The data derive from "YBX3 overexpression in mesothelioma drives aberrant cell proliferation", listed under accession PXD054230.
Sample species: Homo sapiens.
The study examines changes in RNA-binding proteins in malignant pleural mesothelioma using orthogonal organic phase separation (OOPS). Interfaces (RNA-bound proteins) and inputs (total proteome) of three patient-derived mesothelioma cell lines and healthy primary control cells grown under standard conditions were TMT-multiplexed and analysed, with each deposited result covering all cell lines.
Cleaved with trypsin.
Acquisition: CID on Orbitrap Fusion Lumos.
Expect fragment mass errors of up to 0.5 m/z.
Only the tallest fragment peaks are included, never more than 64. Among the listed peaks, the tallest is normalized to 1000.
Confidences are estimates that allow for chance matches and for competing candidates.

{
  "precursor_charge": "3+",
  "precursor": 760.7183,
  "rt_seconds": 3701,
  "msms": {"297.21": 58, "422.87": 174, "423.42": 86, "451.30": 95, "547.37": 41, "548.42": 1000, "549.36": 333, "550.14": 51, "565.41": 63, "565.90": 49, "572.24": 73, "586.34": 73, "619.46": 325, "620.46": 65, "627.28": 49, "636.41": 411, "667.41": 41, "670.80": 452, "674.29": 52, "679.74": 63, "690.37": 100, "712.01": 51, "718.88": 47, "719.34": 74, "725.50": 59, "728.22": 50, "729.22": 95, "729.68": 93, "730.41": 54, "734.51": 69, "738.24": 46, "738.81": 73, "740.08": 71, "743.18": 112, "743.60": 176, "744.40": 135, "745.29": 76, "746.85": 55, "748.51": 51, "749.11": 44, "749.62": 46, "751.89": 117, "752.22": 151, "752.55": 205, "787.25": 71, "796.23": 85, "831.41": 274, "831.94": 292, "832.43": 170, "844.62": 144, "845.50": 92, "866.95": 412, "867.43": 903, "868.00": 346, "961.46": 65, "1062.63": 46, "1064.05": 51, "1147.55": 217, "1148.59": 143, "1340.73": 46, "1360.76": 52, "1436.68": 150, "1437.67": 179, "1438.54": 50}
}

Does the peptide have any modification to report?
Yes (a TMTpro tag on the N-terminus, carbamidomethylation on C8 and a TMTpro tag on K15).

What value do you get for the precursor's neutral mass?
2279.133 Da, which is the difference m/z − 1.00728 multiplied by 3.

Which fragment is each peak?
422.87 is y6²⁺, 451.30 is y1, 548.42 is y2, 549.36 is y2 isotope, 565.41 is b7-H2O²⁺, 619.46 is y3, 620.46 is y3 isotope, 690.37 is y4, 718.88 is b9²⁺, 796.23 is b11²⁺, 831.41 is b12²⁺, 844.62 is y6, 845.50 is y6 isotope, 866.95 is b13²⁺, 961.46 is b5, 1147.55 is b7, 1148.59 is b7 isotope, 1436.68 is b9

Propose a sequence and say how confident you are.
[+304.2071]-SYDYQSVC[+57.0215]EPGAAPK[+304.2071] (confidence 0.99)

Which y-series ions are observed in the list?
y1, y2, y3, y4 and y6.

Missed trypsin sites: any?
Zero missed sites.

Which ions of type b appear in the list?
b5, b7, b9, b11, b12 and b13.

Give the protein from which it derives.
Voltage-dependent calcium channel subunit alpha-2/delta-1 (CACNA2D1, P54289), residues 897 to 911.